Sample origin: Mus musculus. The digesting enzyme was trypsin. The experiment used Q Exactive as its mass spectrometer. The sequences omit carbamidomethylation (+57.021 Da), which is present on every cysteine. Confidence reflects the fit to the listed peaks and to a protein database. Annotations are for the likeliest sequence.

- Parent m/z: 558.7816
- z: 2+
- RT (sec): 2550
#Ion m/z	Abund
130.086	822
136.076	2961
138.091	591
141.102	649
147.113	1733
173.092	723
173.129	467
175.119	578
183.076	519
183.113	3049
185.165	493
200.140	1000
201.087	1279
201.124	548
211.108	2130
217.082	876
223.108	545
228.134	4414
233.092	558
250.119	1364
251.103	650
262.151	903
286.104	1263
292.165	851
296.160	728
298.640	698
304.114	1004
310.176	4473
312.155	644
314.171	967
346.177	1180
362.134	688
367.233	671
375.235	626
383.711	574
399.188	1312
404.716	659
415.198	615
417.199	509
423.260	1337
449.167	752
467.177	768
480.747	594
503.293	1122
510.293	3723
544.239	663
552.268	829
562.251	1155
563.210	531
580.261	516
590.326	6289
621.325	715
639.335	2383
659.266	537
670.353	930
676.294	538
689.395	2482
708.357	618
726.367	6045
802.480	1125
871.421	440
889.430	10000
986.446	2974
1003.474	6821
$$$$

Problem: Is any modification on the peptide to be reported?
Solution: No, none.

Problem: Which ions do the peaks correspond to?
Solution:
130.086,y1-NH3
136.076,Imm-Y
147.113,y1
173.129,int SL-CO
183.113,int SL-H2O
200.140,a2
201.124,int SL
211.108,b2-NH3
217.082,int SE
223.108,int YS-CO
228.134,b2
233.092,int YS-H2O
251.103,int YS
286.104,int SES-H2O
292.165,y2-H2O
304.114,int SES
310.176,y2
417.199,int SESL
423.260,y3
467.177,int YSES
510.293,y4
621.325,y5-H2O
639.335,y5
676.294,b6-H2O
708.357,y6-H2O
726.367,y6
871.421,y7-H2O
889.430,y7
986.446,y8-NH3
1003.474,y8

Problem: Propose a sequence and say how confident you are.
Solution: INYSESLYK
Match confidence: 99%

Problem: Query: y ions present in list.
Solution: y1, y2, y3, y4, y5, y6, y7 and y8.

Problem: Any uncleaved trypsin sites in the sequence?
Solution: None present.